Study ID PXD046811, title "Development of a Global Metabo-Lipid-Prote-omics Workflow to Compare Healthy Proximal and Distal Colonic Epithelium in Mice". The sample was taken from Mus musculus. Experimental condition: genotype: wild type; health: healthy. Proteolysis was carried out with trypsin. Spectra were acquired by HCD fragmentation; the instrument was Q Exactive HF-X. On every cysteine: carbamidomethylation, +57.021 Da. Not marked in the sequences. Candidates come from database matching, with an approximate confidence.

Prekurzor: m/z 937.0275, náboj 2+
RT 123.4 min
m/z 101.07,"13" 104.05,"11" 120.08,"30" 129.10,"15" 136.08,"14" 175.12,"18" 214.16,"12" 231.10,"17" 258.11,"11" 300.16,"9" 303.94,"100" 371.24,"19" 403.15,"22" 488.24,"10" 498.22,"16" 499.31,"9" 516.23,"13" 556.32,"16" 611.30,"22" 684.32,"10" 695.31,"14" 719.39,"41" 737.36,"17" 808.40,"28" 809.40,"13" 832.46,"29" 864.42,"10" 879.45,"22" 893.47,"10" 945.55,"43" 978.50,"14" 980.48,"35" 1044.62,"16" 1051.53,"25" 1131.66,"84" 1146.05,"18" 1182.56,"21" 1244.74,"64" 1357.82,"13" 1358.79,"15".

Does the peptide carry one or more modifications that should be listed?
Negative.

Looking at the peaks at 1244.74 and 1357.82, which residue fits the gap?
The match is leucine or isoleucine (L/I): gap 113.08, residue mass 113.08.

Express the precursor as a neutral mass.
Evaluating 2 × (m/z − 1.00728) gives 1872.040 Da.

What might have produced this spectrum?
#1 TEGDLLLSVLLYGQPVR | 99%

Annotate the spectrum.
| m/z | ion |
|---|---|
| 1131.66 | y10 |
| 1244.74 | y11 |
| 945.55 | y8 |
| 719.39 | y6 |
| 832.46 | y7 |
| 403.15 | b4 |
| 611.30 | b6-H2O |
| 371.24 | y3 |
| 175.12 | y1 |
| 231.10 | b2 |
| 498.22 | b5-H2O |
| 556.32 | y5 |
| 1044.62 | y9 |
| 136.08 | immonium Y |
| 101.07 | immonium Q |
| 516.23 | b5 |
| 1357.82 | y12 |
| 488.24 | a5 |
| 499.31 | y4 |

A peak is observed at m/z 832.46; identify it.
The peak at m/z 832.46 belongs to y7, i.e. the last 7 residues (LYGQPVR), charge 1+.